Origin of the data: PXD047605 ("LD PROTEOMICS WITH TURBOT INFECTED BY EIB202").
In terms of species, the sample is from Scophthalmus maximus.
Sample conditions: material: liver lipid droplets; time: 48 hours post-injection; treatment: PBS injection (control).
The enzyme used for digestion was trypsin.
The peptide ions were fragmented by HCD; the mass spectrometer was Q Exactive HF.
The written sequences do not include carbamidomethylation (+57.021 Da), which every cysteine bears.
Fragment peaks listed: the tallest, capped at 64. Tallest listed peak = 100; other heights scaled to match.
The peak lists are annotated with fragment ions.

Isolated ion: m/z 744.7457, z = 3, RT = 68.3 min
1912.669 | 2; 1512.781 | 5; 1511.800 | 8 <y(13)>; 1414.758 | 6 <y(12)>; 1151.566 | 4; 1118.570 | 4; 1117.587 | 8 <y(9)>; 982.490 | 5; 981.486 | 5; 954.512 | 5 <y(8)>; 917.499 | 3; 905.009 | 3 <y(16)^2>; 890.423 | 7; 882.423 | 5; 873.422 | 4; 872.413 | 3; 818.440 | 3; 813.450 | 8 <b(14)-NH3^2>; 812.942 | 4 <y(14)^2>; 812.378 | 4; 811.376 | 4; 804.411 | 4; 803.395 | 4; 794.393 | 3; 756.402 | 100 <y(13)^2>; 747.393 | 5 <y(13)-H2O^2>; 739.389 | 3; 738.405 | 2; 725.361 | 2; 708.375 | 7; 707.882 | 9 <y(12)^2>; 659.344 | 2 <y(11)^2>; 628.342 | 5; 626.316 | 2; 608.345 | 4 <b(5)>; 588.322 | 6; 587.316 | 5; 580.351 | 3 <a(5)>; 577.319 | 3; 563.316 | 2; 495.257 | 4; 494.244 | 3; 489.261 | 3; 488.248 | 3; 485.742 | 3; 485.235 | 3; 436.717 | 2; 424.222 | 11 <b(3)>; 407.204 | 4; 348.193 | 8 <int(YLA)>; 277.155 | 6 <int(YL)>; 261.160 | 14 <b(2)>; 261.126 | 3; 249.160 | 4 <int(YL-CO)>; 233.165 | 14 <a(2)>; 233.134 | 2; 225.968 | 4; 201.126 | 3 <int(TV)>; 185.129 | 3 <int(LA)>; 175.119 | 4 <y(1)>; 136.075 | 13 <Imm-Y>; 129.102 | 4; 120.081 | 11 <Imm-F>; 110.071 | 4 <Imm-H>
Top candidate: LFYLALPPTVYHQVSTNIR (high)
PTMs: none
Error: +2.2 ppm
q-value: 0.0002
Measured neutral mass: 2231.215 Da